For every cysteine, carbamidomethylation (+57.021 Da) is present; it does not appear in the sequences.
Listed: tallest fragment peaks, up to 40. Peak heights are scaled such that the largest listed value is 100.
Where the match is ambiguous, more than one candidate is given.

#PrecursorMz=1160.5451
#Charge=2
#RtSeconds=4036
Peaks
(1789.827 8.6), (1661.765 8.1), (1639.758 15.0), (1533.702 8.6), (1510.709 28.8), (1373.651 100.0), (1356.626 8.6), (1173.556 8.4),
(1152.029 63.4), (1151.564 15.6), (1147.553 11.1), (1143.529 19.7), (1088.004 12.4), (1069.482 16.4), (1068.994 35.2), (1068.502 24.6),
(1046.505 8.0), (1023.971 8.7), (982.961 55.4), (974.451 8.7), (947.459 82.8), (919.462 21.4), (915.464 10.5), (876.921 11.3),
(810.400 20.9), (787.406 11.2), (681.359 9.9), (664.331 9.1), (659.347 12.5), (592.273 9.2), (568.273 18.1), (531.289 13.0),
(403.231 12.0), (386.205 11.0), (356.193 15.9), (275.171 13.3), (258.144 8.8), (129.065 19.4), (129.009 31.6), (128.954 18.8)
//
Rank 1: LAGNPDIEHPETMQQQQQQK
Certainty: highly likely
Alternative assignments: none
Calculated mass: 2319.0914 Da
Error: -6.8 ppm
Cleavages seen: 14 of 19
Precursor neutral mass: 2319.076 Da
Cleavage: one end was not made by the enzyme
Marked peaks:
129.07 AG internal
258.14 y2-NH3
275.17 y2
356.19 b4
386.21 y3-NH3
403.23 y3
531.29 y4
568.27 b6
592.27 PDIEH internal
659.35 y5
664.33 b7-NH3
681.36 b7
787.41 y6
810.40 b8
876.92 y14++
915.46 y7
919.46 a9
947.46 b9
974.45 y16-NH3++
982.96 y16++
1046.51 y8
1068.50 y18++
1068.99 y18++ iso1
1147.55 y9
1173.56 b11
1356.63 y11-NH3
1373.65 y11
1510.71 y12
1533.70 b14
1639.76 y13
1661.77 b15
1789.83 b16

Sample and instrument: The sample: material: tempeh; extract: SDS lysate, S-Trap tryptic peptides. The digesting enzyme was trypsin. Precursors were fragmented using HCD; instrument: Orbitrap Exploris 480.